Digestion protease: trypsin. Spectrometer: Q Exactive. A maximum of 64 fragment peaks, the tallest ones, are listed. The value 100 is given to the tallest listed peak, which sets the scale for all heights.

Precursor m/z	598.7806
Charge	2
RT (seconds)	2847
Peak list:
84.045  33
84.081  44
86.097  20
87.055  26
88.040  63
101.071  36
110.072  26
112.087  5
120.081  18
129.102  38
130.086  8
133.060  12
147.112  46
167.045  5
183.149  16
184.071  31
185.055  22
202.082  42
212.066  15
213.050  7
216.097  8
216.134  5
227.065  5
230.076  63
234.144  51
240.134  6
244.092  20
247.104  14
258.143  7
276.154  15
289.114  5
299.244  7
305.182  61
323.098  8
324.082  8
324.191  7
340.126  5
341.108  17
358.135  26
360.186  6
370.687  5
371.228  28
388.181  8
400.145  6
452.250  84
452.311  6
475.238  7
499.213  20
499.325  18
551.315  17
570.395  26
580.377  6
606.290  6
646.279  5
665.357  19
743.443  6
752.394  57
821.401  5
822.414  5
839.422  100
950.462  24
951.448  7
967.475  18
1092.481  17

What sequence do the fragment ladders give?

Neutral mass 1195.547 Da (precursor m/z 598.7806, 2+).

Reading the y ions from the C-terminus, with water plus a proton (19.018) as the start:
y1 147.112: +128.094 = K
y2 234.144: +87.032 = S
y3 305.182: +71.038 = A
y4 452.250: +147.068 = F
y5 551.315: +99.065 = V
y6 665.357: +114.042 = N
y7 752.394: +87.037 = S
y8 839.422: +87.028 = S
y9 967.475: +128.053 = Q
Whole peptide (MH+) minus the last y ion: 229.08 = a gap, perhaps D + N

The b ions, taken from the N-terminus, build up from a proton (1.007):
b2 230.076: +229.069 = a gap, perhaps D + N
b3 358.135: +128.059 = Q

What the steps support is [229.069]QSSNVFASK; they leave the rest open.

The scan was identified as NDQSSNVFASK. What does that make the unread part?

- ND: calculated 229.070, observed 229.069
The peptide's calculated mass is 1195.547 Da.

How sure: 0.99
Interpreted peaks: {"Imm-Q-NH3": 84.045, "Imm-K-NH3": 84.081, "a1+": 87.055, "Imm-D": 88.040, "Imm-Q": 101.071, "Imm-F": 120.081, "y1-H2O+": 129.102, "y1-NH3+": 130.086, "y1+": 147.112, "a2+": 202.082, "b2-H2O+": 212.066, "b2-NH3+": 213.050, "internal-QS": 216.097, "y2-H2O+": 216.134, "b2+": 230.076, "y2+": 234.144, "internal-DQ": 244.092, "internal-SSN": 289.114, "y3+": 305.182, "b3-H2O+": 340.126, "b3-NH3+": 341.108, "b3+": 358.135, "internal-SSNV": 388.181, "y4+": 452.250, "y9-H2O++": 475.238, "y5+": 551.315, "y6+": 665.357, "y7+": 752.394, "y8-H2O+": 821.401, "y8+": 839.422, "y9-NH3+": 950.462, "y9+": 967.475}